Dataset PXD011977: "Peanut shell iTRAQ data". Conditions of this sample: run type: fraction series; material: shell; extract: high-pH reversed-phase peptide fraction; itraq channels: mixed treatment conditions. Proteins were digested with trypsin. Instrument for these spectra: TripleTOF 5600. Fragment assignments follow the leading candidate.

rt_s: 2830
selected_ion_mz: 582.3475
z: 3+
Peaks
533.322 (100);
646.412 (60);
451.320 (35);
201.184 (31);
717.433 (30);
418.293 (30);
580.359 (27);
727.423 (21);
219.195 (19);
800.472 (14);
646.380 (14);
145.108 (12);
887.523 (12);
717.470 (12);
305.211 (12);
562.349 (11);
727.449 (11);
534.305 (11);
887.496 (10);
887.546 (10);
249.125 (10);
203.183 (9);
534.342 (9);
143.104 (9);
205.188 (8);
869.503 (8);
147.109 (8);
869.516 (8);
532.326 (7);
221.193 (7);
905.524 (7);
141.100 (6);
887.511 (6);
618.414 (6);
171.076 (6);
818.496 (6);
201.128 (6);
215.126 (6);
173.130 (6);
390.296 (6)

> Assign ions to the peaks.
{"451.320": "y1", "580.359": "y2", "727.423": "y3", "418.293": "b1", "533.322": "b2", "646.412": "b3", "717.433": "b4", "818.496": "b5", "905.524": "b6", "562.349": "y2-H2O", "800.472": "b5-H2O", "887.511": "b6-H2O", "390.296": "a1", "618.414": "a3", "305.211": "cleaved tag"}

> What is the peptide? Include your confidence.
(itraq8)-LDLATSLFEK(itraq8), secure, 99%

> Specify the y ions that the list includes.
y1, y2 and y3.

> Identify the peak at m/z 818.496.
That peak, m/z 818.496, is b5: the first 5 residues (LDLAT), charge 1+.